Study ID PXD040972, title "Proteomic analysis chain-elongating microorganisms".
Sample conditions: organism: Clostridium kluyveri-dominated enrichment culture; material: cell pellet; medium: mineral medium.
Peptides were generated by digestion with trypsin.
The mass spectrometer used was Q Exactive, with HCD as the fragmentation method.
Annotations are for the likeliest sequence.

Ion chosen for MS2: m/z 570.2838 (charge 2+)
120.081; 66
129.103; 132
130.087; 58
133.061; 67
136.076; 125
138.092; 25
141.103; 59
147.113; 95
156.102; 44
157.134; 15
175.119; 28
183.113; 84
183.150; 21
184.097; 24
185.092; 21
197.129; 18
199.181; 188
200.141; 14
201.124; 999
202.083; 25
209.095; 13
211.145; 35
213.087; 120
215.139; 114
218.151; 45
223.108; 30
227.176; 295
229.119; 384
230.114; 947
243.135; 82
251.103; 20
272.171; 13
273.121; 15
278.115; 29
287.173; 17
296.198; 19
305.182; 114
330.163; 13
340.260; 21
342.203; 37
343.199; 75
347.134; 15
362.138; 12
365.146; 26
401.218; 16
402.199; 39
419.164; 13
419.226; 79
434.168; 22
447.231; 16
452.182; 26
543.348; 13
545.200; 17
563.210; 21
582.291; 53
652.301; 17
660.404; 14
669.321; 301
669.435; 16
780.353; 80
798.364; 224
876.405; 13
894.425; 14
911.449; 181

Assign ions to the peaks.
147.113 = y1 +K, 218.151 = y2 +A, 305.182 = y3 +S, 419.226 = y4 +N, 582.291 = y5 +Y, 669.321 = y6 +S, 798.364 = y7 +E, 911.449 = y8 +L, 229.119 = b2 +DL, 342.203 = b3 +L, 129.103 = y1-H2O, 130.087 = y1-NH3, 200.141 = y2-H2O, 287.173 = y3-H2O, 401.218 = y4-H2O, 402.199 = y4-NH3, 652.301 = y6-NH3, 780.353 = y7-H2O, 894.425 = y8-NH3, 201.124 = a2, 199.181 = internal LL-CO, 202.083 = internal NS, 215.139 = internal LE-CO, 223.108 = internal SY-CO, 227.176 = internal LL, 243.135 = internal LE, 251.103 = internal SY, 273.121 = internal NSA, 278.115 = internal YN, 347.134 = internal SYN-H2O, 365.146 = internal SYN, 136.076 = Imm-Y

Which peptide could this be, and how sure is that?
DLLESYNSAK (confidence 0.99)